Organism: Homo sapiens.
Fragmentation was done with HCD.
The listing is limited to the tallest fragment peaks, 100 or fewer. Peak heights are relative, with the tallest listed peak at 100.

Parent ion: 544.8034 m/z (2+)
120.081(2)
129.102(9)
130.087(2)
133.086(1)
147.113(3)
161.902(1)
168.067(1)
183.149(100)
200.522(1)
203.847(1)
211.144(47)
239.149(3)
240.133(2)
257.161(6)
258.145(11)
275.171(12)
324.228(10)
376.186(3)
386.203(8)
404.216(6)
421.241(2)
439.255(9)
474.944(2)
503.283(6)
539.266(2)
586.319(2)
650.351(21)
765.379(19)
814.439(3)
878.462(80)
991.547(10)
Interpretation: PILDFVEQK
ID confidence: confident, 99%
PTMs: none; Molecular formula: C51H81N11O15; Calculated mass: 1087.5914 Da; Share of listed intensity explained: 96%; From protein: Cilia- and flagella-associated protein 36 (CFAP36, Q96G28); Observed mass: 1087.592 Da; Order taken from the database: none
Peak annotations: F immonium = 120.08 | y1-H2O = 129.10 | y1-NH3 = 130.09 | y1 = 147.11 | a2 = 183.15 | b2 = 211.14 | y2-H2O = 257.16 | y2-NH3 = 258.15 | y2 = 275.17 | b3 = 324.23 | internal-LDF = 376.19 | y3-H2O = 386.20 | y3 = 404.22 | b4-H2O = 421.24 | b4 = 439.26 | y4 = 503.28 | b5 = 586.32 | y5 = 650.35 | y6 = 765.38 | b7 = 814.44 | y7 = 878.46 | y8 = 991.55